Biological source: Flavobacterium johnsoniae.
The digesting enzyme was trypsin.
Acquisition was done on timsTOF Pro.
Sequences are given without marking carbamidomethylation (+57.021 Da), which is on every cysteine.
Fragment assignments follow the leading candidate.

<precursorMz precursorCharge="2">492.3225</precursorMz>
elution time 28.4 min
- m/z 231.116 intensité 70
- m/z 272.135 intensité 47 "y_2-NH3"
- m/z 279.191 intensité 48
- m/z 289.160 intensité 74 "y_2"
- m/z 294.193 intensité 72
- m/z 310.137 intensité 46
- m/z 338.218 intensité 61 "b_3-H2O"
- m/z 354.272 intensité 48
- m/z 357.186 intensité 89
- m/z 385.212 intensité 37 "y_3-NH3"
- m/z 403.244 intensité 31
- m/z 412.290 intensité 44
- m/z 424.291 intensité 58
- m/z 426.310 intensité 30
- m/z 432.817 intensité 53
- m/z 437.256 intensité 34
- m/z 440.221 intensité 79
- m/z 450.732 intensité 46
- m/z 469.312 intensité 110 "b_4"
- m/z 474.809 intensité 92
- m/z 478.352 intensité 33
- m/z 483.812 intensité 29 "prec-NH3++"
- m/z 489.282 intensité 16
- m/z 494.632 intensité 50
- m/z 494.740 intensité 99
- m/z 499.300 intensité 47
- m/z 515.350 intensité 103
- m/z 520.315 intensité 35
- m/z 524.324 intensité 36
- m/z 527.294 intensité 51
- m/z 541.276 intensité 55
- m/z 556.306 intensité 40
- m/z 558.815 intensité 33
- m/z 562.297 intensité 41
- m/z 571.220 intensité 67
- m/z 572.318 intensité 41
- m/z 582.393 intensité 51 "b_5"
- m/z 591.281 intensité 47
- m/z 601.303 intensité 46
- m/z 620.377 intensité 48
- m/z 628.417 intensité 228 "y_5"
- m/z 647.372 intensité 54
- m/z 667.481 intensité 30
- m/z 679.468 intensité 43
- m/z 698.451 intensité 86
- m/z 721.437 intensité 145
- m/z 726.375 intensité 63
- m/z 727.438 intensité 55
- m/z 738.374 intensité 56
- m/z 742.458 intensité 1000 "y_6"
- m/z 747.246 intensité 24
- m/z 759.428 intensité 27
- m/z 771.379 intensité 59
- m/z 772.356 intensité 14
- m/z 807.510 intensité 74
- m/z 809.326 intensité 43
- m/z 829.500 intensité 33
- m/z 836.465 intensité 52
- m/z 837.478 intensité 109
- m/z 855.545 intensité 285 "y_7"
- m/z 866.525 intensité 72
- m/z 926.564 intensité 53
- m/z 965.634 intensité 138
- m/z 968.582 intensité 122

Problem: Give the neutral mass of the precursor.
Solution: First m/z − 1.00728, then × 2: 982.630 Da.

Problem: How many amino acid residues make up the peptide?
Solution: The peptide has 8 residues.

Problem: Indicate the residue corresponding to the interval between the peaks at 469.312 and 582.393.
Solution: Measured gap 113.081 versus residue mass 113.084: a match to leucine or isoleucine (L/I).

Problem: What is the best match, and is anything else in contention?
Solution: KLNLILNR
Estimated confidence: high
Close rivals: none in contention

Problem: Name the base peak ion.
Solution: m/z 742.458 represents y_6, namely the last 6 residues (NLILNR), charge 1+.

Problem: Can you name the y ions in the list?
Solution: y2, y5, y6 and y7.

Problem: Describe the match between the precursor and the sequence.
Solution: Against the calculated m/z of 492.3217, the error is +1.7 ppm.